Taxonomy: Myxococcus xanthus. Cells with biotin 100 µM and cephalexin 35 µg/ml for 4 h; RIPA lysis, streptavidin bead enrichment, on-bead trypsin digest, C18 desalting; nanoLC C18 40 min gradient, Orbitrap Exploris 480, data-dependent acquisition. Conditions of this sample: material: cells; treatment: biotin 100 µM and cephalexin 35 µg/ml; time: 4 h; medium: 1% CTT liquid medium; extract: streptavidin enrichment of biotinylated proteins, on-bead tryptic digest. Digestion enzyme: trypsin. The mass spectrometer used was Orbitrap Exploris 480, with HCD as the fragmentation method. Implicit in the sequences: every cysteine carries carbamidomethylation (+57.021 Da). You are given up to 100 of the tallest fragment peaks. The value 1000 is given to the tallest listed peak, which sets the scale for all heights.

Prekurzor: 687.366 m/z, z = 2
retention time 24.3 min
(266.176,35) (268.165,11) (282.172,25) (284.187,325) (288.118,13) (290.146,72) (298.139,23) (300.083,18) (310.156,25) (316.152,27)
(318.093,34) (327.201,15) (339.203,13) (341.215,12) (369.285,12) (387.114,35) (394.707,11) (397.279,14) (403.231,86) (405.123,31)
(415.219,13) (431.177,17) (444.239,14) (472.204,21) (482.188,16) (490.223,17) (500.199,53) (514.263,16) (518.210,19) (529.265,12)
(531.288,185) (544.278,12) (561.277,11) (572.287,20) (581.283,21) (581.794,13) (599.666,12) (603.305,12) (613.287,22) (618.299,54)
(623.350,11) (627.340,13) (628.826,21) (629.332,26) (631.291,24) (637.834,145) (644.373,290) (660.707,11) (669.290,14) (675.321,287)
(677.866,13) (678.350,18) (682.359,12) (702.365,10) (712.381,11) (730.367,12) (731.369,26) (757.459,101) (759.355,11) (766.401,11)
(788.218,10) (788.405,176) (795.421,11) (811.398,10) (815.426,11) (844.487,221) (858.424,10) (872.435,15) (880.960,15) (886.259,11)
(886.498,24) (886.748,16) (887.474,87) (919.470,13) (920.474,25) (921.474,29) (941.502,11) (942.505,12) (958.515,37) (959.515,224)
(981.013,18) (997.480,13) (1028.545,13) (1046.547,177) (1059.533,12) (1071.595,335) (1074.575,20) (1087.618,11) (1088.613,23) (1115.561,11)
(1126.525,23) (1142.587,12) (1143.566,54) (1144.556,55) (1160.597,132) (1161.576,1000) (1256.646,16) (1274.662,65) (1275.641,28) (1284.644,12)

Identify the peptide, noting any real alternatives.
VLN(+0.98)SDSILQIDR
Posterior probability: 0.99
Runners-up: none

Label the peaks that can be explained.
290.146 [y(2)], 298.139 [internal LN(+0.98)S-H2O], 300.083 [internal N(+0.98)SD-H2O], 316.152 [internal LN(+0.98)S], 318.093 [internal N(+0.98)SD], 403.231 [y(3)], 405.123 [internal N(+0.98)SDS], 415.219 [b(4)], 431.177 [internal LN(+0.98)SD], 514.263 [y(4)-NH3], 531.288 [y(4)], 572.287 [y(10)-H2O²⁺], 627.340 [y(5)-NH3], 628.826 [y(11)-H2O²⁺], 629.332 [y(11)-H2O²⁺+i], 637.834 [y(11)²⁺], 644.373 [y(5)], 702.365 [a(7)], 730.367 [b(7)], 757.459 [y(6)], 844.487 [y(7)], 941.502 [y(8)-H2O], 942.505 [y(8)-H2O+i], 959.515 [y(8)], 1028.545 [y(9)-H2O], 1046.547 [y(9)], 1143.566 [y(10)-H2O], 1144.556 [y(10)-NH3], 1161.576 [y(10)], 1256.646 [y(11)-H2O], 1274.662 [y(11)]

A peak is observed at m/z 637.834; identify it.
The ion observed at m/z 637.834 is y(11)²⁺. It represents the last 11 residues (LNSDSILQIDR), charge 2+.

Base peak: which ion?
m/z 1161.576 corresponds to y(10), i.e. the last 10 residues (NSDSILQIDR), charge 1+.

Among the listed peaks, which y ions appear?
y2, y3, y4, y5, y6, y7, y8, y9, y10 and y11.